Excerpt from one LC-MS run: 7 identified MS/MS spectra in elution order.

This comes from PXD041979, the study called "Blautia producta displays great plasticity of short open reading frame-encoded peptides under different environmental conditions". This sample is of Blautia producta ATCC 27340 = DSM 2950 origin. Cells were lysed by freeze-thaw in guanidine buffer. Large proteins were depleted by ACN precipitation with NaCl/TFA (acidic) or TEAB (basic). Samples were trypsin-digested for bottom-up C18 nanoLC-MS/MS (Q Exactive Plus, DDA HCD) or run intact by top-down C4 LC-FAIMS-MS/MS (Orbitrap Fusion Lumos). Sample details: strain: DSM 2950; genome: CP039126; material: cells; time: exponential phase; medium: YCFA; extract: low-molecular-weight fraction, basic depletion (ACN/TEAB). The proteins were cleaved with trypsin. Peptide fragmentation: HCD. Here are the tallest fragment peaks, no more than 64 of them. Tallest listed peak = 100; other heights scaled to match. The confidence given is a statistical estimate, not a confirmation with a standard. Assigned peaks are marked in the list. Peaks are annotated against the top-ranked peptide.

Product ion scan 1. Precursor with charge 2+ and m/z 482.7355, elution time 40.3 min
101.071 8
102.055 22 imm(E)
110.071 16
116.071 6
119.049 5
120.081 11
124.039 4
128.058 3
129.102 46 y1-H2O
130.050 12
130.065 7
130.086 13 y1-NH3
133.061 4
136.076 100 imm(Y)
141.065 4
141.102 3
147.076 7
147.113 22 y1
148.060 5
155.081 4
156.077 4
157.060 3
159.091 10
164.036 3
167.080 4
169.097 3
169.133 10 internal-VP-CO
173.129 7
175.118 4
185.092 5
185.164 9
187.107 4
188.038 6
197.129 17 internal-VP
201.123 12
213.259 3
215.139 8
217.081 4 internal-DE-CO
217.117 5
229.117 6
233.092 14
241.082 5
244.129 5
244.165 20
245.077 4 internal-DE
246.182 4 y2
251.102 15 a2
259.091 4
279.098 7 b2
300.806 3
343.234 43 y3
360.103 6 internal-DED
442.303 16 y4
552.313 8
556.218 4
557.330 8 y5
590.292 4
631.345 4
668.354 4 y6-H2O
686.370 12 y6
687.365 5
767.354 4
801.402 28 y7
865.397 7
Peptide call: YDEDVPVK (99%)

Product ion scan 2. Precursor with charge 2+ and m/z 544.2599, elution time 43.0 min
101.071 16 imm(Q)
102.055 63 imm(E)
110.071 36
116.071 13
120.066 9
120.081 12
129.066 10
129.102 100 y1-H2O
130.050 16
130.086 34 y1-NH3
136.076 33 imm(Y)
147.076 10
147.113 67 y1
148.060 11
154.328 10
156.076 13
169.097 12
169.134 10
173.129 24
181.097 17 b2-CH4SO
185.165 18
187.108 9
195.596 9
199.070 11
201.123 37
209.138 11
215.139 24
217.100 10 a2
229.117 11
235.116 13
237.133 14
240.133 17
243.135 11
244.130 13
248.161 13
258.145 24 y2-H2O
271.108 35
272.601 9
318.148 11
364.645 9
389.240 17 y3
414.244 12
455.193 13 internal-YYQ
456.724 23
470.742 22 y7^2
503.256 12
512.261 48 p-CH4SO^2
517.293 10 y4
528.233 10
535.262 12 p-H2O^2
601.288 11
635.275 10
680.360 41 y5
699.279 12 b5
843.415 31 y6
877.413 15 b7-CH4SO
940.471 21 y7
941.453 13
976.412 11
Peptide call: M[Oxidation]PYYQIEK (99%)

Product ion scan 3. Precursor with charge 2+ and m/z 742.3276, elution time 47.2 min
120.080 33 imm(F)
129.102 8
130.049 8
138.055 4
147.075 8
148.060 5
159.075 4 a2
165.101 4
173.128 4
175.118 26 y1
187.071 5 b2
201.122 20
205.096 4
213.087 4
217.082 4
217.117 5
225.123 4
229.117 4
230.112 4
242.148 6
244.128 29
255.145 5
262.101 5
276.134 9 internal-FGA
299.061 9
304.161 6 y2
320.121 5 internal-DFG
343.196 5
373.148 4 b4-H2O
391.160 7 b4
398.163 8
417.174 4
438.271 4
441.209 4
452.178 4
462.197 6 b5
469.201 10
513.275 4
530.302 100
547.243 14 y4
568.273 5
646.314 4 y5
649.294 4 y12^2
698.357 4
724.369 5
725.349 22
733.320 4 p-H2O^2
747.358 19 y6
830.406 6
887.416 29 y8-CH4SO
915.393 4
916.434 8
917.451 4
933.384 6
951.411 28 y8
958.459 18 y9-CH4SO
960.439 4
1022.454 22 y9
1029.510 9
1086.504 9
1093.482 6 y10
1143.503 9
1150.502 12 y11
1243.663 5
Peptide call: ADFGAAGM[Oxidation]TVNEER (99%)

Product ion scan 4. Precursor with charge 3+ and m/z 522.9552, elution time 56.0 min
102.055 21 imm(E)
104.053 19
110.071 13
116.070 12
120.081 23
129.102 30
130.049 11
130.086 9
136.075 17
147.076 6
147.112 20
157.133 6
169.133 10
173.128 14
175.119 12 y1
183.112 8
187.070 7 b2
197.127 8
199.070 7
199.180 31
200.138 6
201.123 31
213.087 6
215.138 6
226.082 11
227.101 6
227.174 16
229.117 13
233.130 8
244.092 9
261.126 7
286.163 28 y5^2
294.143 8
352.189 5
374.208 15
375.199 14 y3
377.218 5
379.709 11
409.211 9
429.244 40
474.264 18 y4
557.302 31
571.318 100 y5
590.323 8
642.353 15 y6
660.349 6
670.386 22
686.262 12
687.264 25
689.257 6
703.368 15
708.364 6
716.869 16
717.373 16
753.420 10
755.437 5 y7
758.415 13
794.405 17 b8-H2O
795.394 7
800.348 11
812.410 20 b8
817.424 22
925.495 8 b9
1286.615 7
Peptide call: GEAKPELSLAPVAER (99%)
Apparently also in the isolation window: IIM[Oxidation]LGAPGAGK (2+), giving y1 147.112, b2 227.174, b3 374.208, y5 429.244, y7 557.302, y8 670.386, y9 817.424

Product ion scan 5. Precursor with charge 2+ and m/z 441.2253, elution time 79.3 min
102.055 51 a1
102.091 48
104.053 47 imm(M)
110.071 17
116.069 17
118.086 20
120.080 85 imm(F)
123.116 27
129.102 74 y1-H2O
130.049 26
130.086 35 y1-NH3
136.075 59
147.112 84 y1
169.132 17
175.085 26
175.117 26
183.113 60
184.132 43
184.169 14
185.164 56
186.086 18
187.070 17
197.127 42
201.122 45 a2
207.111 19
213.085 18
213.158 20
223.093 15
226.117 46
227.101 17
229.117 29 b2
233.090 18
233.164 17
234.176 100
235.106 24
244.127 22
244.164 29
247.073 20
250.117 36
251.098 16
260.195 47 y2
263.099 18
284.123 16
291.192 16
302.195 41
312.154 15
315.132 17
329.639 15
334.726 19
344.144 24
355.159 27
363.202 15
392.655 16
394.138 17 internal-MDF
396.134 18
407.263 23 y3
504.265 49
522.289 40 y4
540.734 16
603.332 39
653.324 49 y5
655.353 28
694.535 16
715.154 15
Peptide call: EVMDFLK (99%)

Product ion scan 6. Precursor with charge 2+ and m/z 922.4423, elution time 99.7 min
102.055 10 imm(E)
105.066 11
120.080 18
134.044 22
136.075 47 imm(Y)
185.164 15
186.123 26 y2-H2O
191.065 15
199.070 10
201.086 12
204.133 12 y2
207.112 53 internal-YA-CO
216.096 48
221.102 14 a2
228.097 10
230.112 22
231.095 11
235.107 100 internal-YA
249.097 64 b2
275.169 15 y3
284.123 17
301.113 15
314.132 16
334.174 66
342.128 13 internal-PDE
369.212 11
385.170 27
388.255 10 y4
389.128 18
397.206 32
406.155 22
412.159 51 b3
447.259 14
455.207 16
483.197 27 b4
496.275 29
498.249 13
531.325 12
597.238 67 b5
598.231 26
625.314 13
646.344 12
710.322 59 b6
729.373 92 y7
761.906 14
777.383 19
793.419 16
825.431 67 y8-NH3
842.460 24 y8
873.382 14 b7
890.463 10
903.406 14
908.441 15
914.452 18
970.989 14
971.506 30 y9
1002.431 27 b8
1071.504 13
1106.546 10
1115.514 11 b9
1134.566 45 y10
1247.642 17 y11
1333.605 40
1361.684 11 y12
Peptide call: [Gln->pyro-Glu]-QHYANLYEIPDELAGK (99%)

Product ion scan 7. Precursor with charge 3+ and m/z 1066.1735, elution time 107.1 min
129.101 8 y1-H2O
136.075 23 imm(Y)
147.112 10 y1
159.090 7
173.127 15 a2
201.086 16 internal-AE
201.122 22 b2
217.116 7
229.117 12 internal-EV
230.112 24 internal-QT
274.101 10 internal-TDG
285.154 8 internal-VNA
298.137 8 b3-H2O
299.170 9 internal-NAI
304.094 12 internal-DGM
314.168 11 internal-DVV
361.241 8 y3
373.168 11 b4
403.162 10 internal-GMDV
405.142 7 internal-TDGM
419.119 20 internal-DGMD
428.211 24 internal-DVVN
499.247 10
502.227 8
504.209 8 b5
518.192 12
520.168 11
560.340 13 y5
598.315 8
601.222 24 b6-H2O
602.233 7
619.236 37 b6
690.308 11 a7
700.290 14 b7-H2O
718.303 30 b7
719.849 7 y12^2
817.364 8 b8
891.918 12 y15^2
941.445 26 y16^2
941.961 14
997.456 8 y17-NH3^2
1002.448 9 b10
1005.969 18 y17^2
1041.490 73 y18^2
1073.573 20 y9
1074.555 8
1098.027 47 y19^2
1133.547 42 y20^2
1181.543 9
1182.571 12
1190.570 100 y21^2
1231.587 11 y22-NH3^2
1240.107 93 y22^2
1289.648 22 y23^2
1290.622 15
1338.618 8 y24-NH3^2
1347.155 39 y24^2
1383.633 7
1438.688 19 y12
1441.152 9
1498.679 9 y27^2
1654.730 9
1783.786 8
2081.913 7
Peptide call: VTDGMDVVNAIAEVQTDYSDRPMEAQTIK (99%)